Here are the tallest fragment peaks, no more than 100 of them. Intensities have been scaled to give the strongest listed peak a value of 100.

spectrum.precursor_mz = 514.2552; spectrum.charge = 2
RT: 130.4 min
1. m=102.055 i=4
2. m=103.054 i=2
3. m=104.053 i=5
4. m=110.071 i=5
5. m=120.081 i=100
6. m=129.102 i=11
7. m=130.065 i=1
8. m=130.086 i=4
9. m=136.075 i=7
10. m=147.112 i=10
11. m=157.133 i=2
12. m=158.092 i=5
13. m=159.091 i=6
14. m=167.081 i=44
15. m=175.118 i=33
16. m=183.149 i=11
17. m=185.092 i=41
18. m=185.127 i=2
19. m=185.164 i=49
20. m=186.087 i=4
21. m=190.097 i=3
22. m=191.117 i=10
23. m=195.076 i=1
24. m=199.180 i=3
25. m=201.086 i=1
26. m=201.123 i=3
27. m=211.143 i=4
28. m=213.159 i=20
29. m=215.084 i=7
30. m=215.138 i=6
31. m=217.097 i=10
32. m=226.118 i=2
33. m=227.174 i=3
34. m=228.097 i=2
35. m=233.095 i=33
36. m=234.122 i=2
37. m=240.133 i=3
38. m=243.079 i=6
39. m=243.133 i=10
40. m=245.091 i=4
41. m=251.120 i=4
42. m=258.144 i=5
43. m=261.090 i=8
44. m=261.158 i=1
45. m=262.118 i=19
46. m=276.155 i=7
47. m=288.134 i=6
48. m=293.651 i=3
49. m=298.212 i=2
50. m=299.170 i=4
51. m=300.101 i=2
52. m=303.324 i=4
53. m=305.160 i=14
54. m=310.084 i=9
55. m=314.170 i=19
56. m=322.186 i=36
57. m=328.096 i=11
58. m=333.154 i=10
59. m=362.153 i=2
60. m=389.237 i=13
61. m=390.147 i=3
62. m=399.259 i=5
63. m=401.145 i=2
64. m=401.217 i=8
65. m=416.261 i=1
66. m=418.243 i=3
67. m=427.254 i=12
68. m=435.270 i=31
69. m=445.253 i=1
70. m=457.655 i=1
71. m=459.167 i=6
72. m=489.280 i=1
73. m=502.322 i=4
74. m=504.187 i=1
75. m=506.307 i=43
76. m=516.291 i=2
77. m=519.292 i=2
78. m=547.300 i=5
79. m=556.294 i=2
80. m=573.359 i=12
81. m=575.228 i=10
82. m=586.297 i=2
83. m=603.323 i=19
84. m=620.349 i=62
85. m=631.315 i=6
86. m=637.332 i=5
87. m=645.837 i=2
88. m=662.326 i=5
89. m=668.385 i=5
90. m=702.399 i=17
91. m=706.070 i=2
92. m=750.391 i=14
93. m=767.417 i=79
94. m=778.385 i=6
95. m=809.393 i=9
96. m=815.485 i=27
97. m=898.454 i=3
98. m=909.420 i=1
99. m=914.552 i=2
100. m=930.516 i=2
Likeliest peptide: EMFNALFR - 0.99
Elemental formula: C47H70N12O12S | Calculated mass: 1026.4957 Da | Precursor error: +0.2 ppm | Matched intensity: 52% | Bond coverage: 7 of 7 | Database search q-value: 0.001 | Measured neutral mass: 1026.496 Da
Matched peaks: 102.06 [a(1)], 104.05 [M immonium], 120.08 [F immonium], 157.13 [internal-AL-CO], 158.09 [y(1)-NH3], 175.12 [y(1)], 185.13 [internal-AL], 186.09 [internal-NA], 233.10 [a(2)], 234.12 [internal-FN-CO], 243.08 [b(2)-H2O], 261.09 [b(2)], 261.16 [internal-LF], 262.12 [internal-FN], 299.17 [internal-NAL], 305.16 [y(2)-NH3], 322.19 [y(2)], 333.15 [internal-FNA], 390.15 [b(3)-H2O], 418.24 [y(3)-NH3], 435.27 [y(3)], 489.28 [y(4)-NH3], 504.19 [b(4)-H2O], 506.31 [y(4)], 575.23 [b(5)-H2O], 603.32 [y(5)-NH3], 620.35 [y(5)], 750.39 [y(6)-NH3], 767.42 [y(6)], 898.45 [y(7)]

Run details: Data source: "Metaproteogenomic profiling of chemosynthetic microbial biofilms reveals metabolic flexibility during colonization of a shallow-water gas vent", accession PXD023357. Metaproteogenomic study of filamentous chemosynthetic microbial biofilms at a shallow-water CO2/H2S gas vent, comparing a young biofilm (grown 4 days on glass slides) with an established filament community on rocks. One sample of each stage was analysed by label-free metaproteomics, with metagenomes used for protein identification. Recorded for this sample: organism: microbial mat metagenome (Epsilon- and Gammaproteobacteria); material: filamentous microbial biofilm; setting: shallow-water marine gas vent, about 3 m depth; extract: total protein, Laemmli buffer and urea, in-gel trypsin digest; method: label-free nanoLC-MS/MS, C18, Q Exactive HF, data-dependent acquisition. The proteins underwent trypsin digestion.